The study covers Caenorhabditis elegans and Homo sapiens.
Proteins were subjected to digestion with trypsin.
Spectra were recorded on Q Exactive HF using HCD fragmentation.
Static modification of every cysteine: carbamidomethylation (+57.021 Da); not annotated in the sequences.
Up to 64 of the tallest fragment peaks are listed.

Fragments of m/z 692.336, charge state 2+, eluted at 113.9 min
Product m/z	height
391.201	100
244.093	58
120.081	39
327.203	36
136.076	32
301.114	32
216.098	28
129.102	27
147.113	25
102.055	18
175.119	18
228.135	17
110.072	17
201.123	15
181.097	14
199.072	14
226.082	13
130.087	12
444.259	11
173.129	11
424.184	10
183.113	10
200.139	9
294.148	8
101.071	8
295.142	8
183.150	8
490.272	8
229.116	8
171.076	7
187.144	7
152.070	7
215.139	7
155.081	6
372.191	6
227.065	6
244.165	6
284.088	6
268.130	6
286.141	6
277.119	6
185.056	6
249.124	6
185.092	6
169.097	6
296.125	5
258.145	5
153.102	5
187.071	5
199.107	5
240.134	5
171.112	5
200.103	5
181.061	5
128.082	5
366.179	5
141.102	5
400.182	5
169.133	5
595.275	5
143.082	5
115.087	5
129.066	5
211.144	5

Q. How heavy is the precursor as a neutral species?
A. From (m/z − 1.00728) × 2 we get 1382.657 Da.

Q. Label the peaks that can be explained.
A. y1 147.113; y2 294.148; y3 391.201; y4 490.272; b2 244.093; b3 301.114; b4 400.182; y1-H2O 129.102; y1-NH3 130.087; y2-NH3 277.119; y3-CH4SO 327.203; b2-H2O 226.082; b2-NH3 227.065; b3-NH3 284.088; a2 216.098; a4 372.191; int. AV 171.112; int. EG 187.071; int. VE-CO 201.123; int. VE 229.116; int. EGV-H2O 268.130; int. EGV 286.141; int. FF 295.142; int. FFA 366.179; int. EFF 424.184; imm. E 102.055; imm. F 120.081

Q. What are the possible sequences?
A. NEGVEFFAVPM[Oxidation]K [0.99]

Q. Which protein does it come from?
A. Phosphatidylglycerophosphatase and protein-tyrosine phosphatase 1 (CELE_F28C6.8, I2HA91, Caenorhabditis elegans), residues 81 to 92.

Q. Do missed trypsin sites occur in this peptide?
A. No.

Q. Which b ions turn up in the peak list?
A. b2, b3 and b4.

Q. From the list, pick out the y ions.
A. y1, y2, y3 and y4.